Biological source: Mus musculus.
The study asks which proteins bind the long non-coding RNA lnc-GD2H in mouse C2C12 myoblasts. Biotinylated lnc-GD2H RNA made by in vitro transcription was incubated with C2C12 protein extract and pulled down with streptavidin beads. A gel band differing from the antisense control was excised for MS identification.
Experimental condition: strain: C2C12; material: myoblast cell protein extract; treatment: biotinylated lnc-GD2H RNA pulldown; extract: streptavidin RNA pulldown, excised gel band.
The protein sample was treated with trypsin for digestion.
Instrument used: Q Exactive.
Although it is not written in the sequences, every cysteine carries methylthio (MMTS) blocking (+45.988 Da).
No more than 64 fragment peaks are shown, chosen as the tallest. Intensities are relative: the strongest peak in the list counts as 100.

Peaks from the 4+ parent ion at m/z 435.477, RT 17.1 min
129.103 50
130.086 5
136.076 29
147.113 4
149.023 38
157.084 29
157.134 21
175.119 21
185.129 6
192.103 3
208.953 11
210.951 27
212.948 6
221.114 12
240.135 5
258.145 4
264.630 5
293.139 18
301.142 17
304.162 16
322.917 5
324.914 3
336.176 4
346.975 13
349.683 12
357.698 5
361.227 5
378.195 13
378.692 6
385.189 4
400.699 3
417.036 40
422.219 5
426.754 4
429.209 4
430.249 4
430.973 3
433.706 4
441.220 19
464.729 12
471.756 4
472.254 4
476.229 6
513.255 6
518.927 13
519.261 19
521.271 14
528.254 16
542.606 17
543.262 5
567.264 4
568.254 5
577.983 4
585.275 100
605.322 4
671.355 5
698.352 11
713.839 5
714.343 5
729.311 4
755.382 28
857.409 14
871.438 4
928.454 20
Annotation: 157.134 = a2, 175.119 = y1, 185.129 = b2, 221.114 = y3^2, 240.135 = int(LGS-H2O), 258.145 = int(LGS), 264.630 = y4^2, 293.139 = y5^2, 304.162 = y2, 349.683 = y6^2, 378.195 = y7^2, 430.973 = prec-H2O^4, 433.706 = y8-H2O^2, 441.220 = y3, 476.229 = y13^3, 518.927 = y14^3, 519.261 = y14^3 13C, 521.271 = b10^2, 528.254 = y4, 542.606 = y15^3, 567.264 = y5-H2O, 568.254 = y5-NH3, 585.275 = y5, 713.839 = y13^2, 714.343 = y13^2 13C, 755.382 = y7
Ranking: {"LAKDREAAEGLGSHER": "99%"}
Chemical formula: C71H119N25O26
Intensity explained: 48%
Bond coverage: 10 of 15
Neutral mass: 1737.879 Da